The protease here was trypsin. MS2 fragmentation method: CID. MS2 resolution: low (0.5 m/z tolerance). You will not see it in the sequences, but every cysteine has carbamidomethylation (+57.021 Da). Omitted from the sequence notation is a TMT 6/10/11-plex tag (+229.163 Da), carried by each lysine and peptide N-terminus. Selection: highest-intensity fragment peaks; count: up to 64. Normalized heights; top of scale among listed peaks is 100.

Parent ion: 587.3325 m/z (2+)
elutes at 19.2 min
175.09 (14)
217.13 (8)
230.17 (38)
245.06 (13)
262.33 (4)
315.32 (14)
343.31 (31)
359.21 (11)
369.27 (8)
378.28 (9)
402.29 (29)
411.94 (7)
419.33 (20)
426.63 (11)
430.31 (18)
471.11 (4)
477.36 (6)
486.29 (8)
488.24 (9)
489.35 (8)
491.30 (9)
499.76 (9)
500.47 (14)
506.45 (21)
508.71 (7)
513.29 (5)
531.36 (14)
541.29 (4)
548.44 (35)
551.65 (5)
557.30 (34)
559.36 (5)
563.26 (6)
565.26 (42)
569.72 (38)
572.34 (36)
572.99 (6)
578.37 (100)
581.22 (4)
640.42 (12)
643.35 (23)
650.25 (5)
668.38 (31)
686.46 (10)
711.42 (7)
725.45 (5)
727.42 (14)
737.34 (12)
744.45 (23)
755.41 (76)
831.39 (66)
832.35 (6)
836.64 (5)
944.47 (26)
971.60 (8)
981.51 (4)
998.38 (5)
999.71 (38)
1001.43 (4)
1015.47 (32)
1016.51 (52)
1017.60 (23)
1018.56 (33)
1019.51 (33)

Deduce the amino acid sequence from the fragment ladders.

With m/z 587.3325 and charge 2+, the precursor has a neutral mass of 1172.650 Da.

y ladder (C-terminus first), start = water + proton (19.018):
y1 175.09: +156.07 = R
y3 419.33: +244.24 = possibly D + E, or F + P, or L/I + M, or M(+15.99) + P (order not shown)
y4 506.45: +87.12 = S
y5 643.35: +136.90 = H
y6 744.45: +101.10 = T
y7 831.39: +86.94 = S
From the last y ion up to MH+: 342.27 = L/I with the terminal +229.16

The b series goes from the N-terminus, and its starting value is a proton (1.007):
b1 343.31: +342.30 = L/I with the terminal +229.16
b2 430.31: +87.00 = S
b3 531.36: +101.05 = T
b4 668.38: +137.02 = H
b5 755.41: +87.03 = S
b7 999.71: +244.30 = possibly D + E, or F + P, or L/I + M, or M(+15.99) + P (order not shown)
Last b ion to whole peptide (MH+, less water): 155.94 = R

Together the steps give LSTHS<gap 244.30>R, with each open stretch written as its mass. Read L as L or I.

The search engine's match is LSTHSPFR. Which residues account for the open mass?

The gap of 244.30 is PF, calculated 244.121.
The peptide's calculated mass is 1172.650 Da.

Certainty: 99%
Annotation:
ion	m/z
y1	175.09
a1	315.32
b1	343.31
b5²⁺	378.28
a2 or y3-NH3	402.29
y3	419.33
b2	430.31
y4-H2O	488.24
b7²⁺	500.47
y4	506.45
b3-H2O	513.29
b3	531.36
parent-H2O²⁺	578.37
a4	640.42
y5	643.35
b4	668.38
y6-NH3 or a5	727.42
b5-H2O	737.34
y6	744.45
b5	755.41
y7	831.39
y7 iso1	832.35
a7	971.60
b7-H2O	981.51
b7	999.71